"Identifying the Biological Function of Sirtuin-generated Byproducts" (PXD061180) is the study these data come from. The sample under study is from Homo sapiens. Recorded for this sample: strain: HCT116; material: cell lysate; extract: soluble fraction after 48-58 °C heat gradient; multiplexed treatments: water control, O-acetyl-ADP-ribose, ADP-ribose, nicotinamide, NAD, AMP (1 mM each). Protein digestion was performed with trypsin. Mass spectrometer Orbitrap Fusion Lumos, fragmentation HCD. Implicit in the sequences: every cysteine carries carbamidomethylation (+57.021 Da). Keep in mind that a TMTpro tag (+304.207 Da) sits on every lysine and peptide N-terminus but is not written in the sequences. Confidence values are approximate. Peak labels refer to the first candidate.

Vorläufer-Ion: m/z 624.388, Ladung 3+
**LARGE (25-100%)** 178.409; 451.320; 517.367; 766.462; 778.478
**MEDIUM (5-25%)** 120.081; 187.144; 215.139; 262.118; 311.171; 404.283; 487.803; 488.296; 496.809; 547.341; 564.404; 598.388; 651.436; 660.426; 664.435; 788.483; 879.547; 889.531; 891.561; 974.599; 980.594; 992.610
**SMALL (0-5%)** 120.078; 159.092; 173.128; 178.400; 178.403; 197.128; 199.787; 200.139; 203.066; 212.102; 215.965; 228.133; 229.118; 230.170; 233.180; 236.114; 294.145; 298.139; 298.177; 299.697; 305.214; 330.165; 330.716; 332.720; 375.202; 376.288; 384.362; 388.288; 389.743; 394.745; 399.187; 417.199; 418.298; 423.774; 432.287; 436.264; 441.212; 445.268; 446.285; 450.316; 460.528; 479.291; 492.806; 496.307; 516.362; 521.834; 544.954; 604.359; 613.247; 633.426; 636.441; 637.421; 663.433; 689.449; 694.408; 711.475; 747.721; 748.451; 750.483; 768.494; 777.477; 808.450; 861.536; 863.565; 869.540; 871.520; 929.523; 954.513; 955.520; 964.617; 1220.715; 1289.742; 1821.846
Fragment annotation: y1 = 451.320; y2 = 564.404; y3 = 651.436; y4 = 766.462; y5 = 879.547; y6 = 980.594; y7(2+) = 547.341; y8(2+) = 604.359; b1 = 404.283; b2 = 517.367; b3 = 664.435; b4 = 778.478; b5 = 891.561; b6 = 992.610; b8 = 1220.715; y3-H2O = 633.426; y4-H2O = 748.451; y5-H2O = 861.536; b6-H2O = 974.599; b9-H2O = 1289.742; a1 = 376.288; a3 = 636.441; a4 = 750.483; a5 = 863.565; a6 = 964.617; internal-IT-CO = 187.144; internal-IT-H2O = 197.128; internal-NI-CO = 200.139; internal-DS = 203.066; internal-IT = 215.139; internal-NI = 228.133; internal-LD = 229.118; internal-FN = 262.118; internal-TLD = 330.165; internal-LFN = 375.202; internal-TLDS = 417.199; F immonium = 120.081; whole tag = 305.214
Putative peptide: VLFNITLDSIK
Probability: 99%
Also possible: nothing close
Chemical formula: C75[13C]14H149N15[15N]4O23
Theoretical neutral mass: 1870.1425 Da
Share of listed intensity explained: 59%
Cleavages seen: 10 of 10
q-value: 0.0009
Source protein: Chaperone Ric-8A (RIC8A, Q9NPQ8)
Precursor neutral mass: 1870.142 Da
Residues whose order the peaks leave open: none